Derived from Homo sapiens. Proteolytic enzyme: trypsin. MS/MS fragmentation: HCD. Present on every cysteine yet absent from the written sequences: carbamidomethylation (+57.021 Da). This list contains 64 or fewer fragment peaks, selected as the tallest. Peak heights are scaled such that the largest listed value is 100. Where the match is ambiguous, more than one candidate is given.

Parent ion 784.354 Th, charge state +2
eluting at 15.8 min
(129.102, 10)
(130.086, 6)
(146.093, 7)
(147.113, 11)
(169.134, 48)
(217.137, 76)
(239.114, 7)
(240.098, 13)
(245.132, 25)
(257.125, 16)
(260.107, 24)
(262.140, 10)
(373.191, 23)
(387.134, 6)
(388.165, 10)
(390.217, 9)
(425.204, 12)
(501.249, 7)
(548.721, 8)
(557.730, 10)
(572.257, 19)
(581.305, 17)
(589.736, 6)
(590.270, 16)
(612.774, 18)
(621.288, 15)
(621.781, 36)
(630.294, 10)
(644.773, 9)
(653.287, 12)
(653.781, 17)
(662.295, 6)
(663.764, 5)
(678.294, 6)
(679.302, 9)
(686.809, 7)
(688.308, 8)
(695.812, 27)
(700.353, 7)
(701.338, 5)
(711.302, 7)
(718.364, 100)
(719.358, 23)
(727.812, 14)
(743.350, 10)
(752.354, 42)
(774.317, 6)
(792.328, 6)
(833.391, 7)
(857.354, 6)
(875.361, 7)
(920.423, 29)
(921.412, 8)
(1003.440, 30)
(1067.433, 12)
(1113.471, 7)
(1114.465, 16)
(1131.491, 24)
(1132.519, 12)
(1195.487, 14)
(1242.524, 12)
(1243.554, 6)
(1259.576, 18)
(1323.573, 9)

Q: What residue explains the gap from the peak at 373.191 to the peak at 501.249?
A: The spacing of 128.058 matches glutamine (Q), whose residue mass is 128.059.

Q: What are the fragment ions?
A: 718.364 is y5, 217.137 is a2, 752.354 is precursor-64(2+), 920.423 is y7, 695.812 is y11-64(2+), 245.132 is b2, 260.107 is internal MQ, 373.191 is b3, 572.257 is b9(2+), 1259.576 is y10-64, 581.305 is y4, 257.125 is internal QQ, 727.812 is y11(2+), 425.204 is y3, 653.287 is y10-18(2+), 147.113 is y1, 262.140 is y2, 388.165 is internal MQQ, 630.294 is y10-64(2+), 129.102 is y1-18, 1323.573 is y10, 833.391 is y6, 501.249 is b4, 711.302 is b11(2+), 700.353 is y5-18, 130.086 is y1-17, 662.295 is y10(2+), 701.338 is y5-17

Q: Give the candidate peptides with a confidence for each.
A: IMQQM[+15.9949]SDHRYDK (confidence 99%)

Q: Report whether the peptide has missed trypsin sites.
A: Uncut after R9; total 1.

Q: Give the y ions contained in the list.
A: y1, y2, y3, y4, y5, y6, y7, y10 and y11.

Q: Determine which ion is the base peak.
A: The peak at m/z 718.364 is the ion y5, which here means the last 5 residues (HRYDK), charge 1+.